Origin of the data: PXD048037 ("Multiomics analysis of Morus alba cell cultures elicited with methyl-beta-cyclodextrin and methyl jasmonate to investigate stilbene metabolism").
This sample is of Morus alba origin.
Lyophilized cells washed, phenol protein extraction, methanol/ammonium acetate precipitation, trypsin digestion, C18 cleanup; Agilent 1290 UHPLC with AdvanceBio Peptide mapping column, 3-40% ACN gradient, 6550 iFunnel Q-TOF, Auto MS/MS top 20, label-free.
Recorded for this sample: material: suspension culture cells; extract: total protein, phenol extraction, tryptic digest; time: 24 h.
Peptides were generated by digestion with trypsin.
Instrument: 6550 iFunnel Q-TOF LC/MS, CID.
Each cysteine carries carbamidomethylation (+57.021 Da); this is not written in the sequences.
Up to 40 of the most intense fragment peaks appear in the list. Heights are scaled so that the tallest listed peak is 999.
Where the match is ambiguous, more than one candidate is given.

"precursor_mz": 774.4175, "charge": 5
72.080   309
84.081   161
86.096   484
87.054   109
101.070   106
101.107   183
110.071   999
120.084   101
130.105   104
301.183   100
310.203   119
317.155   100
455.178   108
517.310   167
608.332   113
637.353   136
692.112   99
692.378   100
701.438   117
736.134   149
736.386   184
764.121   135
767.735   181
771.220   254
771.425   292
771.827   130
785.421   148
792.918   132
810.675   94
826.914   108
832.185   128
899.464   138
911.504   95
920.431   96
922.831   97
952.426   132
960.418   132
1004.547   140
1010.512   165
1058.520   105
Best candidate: LIYRPDNGEILGVHIFGLHAADLIHEASN[+0.9840]AIALGTR - 35% / LIYRPDNGEILGVHIFGLHAADLIHEASNAIALGTR selected as M+1 - 10% / LIYRPDN[+0.9840]GEILGVHIFGLHAADLIHEASNAIALGTR - 5%
Precursor neutral mass: 3867.051 Da
Fragment annotation for the leading candidate: y5 at 517.310, y7 at 701.438, b9 at 1058.520, b18^2 at 1004.547, imm V at 72.080, imm L/I at 86.096, imm N at 87.054, imm H at 110.071